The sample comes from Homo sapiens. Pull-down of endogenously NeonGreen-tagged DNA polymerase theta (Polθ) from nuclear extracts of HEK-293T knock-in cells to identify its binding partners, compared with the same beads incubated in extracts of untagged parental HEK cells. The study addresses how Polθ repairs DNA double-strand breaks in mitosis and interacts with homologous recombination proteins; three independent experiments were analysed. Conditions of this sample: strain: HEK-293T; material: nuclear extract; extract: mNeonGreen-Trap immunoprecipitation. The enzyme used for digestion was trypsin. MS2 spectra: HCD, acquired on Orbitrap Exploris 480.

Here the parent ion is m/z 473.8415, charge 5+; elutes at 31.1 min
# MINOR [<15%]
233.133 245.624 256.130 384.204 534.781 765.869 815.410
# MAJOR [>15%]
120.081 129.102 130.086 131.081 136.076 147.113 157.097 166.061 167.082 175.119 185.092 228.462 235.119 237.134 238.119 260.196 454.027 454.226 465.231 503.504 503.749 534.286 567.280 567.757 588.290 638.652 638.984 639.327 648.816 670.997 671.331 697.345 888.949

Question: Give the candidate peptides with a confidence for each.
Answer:
1. VPSAPHFVHPNDHANREAELK, high, 99%

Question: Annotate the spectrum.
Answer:
- 147.113: y1+
- 260.196: y2+
- 534.286: y9++
- 648.816: y11++
- 697.345: y12++
- 465.231: y12+++
- 765.869: y13++
- 815.410: y14++
- 638.652: y16+++
- 670.997: y17+++
- 454.027: y20^5
- 888.949: b16++
- 129.102: y1-H2O+
- 130.086: y1-NH3+
- 238.119: internal PSA-H2O
- 256.130: internal PSA
- 384.204: internal HFV
- 120.081: imm F
- 454.226: y20^5 13C
- 638.984: y16+++ 13C
- 671.331: y17+++ 13C